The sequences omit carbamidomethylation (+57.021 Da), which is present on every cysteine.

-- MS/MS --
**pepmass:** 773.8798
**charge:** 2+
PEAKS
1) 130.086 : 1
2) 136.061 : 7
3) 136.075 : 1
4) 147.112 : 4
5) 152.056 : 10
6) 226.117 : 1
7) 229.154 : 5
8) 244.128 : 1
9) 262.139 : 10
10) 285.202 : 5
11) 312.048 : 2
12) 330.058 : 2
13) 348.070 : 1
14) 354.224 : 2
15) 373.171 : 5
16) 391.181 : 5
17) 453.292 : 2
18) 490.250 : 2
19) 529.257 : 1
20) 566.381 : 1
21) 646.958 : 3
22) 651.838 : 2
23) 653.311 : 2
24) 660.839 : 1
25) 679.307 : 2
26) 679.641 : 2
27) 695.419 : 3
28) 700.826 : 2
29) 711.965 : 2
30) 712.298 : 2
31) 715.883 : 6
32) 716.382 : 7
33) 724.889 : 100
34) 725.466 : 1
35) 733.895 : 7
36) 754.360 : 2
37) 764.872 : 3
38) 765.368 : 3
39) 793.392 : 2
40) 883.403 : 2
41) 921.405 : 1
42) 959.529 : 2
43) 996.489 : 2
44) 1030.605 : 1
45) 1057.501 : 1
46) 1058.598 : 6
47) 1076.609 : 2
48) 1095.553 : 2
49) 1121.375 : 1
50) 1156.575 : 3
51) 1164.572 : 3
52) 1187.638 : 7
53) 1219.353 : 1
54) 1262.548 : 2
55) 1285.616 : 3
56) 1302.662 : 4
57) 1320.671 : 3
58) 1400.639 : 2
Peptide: RKS[Phospho]VLETYVEDK
Certainty: 99%
Mods: phosphorylation on S3; Chemical formula: C64H108N17O25P; Precursor error: +0.7 ppm; Intensity explained: 74%; Cleavages seen: 10 of 11; Measured neutral mass: 1545.745 Da
Annotated peaks:
130.086 y(1)-NH3
136.075 immonium Y
147.112 y(1)
244.128 y(2)-H2O
262.139 y(2)
285.202 b(2)
354.224 b(3)-H3PO4
373.171 y(3)-H2O
391.181 y(3)
453.292 b(4)-H3PO4
490.250 y(4)
529.257 b(8)++
566.381 b(5)-H3PO4
651.838 b(11)-H3PO4++
653.311 y(5)
695.419 b(6)-H3PO4
700.826 b(11)++
724.889 prec-H3PO4++
754.360 y(6)
764.872 prec-H2O++
765.368 prec-NH3++
793.392 b(6)
883.403 y(7)
959.529 b(8)-H3PO4
996.489 y(8)
1057.501 b(8)
1058.598 b(9)-H3PO4
1095.553 y(9)
1156.575 b(9)
1164.572 y(10)-H3PO4
1187.638 b(10)-H3PO4
1262.548 y(10)
1285.616 b(10)
1302.662 b(11)-H3PO4
1400.639 b(11)

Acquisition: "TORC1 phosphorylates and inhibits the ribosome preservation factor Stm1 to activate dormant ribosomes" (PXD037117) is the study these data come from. Species in the dataset: Saccharomyces cerevisiae and Homo sapiens. Sample conditions: extract: phosphopeptides (Fe(III)-IMAC enrichment). The instrument in this experiment was Orbitrap Fusion Lumos.